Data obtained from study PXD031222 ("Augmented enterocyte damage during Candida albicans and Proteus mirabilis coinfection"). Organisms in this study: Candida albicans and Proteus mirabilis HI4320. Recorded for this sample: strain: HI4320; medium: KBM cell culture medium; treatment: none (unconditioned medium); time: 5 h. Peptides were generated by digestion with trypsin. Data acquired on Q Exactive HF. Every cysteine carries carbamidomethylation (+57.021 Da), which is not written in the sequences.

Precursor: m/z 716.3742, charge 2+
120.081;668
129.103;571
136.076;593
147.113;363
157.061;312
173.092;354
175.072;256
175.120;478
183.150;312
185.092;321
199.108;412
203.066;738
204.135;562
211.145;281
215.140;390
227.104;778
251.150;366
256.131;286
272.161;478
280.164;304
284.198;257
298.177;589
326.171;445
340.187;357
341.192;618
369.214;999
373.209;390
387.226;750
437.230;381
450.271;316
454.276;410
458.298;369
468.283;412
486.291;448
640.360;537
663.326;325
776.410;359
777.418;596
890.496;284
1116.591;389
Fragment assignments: 147.113 is y(1) +K | 204.135 is y(2) +G | 341.192 is y(3) +H | 454.276 is y(4) +L | 640.360 is y(5) +W | 777.418 is y(6) +H | 890.496 is y(7) +L | 1116.591 is y(9) +PE | 203.066 is b(2) +SD | 129.103 is y(1)-H2O | 175.072 is a(2) | 326.171 is DLP internal | 340.187 is LPE internal | 437.230 is LHW internal | 663.326 is PELHW internal | 776.410 is PELHWL internal
Interpretation: SDLPELHWLHGK
ID confidence: very strong, 99%
Alternatives: none
Mods: none
Error: +2.2 ppm
Explained intensity: 40%
Bonds covered: 9 of 11